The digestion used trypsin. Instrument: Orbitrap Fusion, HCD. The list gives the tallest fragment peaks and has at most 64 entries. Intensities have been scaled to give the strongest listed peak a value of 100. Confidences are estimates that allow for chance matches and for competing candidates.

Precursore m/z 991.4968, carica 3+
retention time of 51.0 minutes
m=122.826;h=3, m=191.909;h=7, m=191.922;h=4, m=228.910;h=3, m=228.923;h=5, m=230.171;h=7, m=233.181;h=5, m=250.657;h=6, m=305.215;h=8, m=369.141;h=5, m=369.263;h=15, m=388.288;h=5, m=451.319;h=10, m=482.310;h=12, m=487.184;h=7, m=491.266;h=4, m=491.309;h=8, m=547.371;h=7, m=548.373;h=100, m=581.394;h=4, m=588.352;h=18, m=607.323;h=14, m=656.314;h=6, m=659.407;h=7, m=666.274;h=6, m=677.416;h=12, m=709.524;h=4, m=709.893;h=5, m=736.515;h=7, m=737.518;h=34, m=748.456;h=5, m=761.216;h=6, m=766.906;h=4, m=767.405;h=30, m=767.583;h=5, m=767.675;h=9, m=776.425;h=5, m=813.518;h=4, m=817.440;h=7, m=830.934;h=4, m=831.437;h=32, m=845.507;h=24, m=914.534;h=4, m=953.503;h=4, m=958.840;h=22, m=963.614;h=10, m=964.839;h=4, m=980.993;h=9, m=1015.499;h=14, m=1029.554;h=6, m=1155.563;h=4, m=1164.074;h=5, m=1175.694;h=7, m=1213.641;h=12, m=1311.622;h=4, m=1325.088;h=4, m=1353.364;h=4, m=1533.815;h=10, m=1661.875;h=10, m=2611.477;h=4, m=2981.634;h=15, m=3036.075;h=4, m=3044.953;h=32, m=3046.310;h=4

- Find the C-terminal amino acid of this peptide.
  K (lysine).

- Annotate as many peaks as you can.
  451.319 y1 | 548.373 y2 | 677.416 y3 | 748.456 y4 | 845.507 y5 | 1311.622 y9 | 656.314 y9++ | 737.518 b1 | 369.263 b1++ | 963.614 b3 | 482.310 b3++ | 1175.694 b5 | 588.352 b5++ | 709.893 b8++ | 1533.815 b9 | 767.405 b9++ | 1661.875 b10 | 831.437 b10++ | 980.993 b13++ | 659.407 y3-H2O | 914.534 y6-H3PO4 | 1029.554 y7-H3PO4 | 1213.641 y9-H3PO4 | 607.323 y9-H3PO4++ | 1015.499 b14-H3PO4++ | 1164.074 b17-H3PO4++ | 709.524 a1 | 958.840 p-H3PO4+++ | 305.215 tag ion

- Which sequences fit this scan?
  1. [+304.2071]-K[+304.2071]PEPDGGEDQPSDS[+79.9663]PAEPK[+304.2071]: 0.99

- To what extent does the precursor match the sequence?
  Calculated m/z: 991.4951; error: +1.8 ppm.

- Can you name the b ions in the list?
  b1, b3, b5, b8, b9, b10 and b13.

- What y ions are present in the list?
  y1, y2, y3, y4, y5 and y9.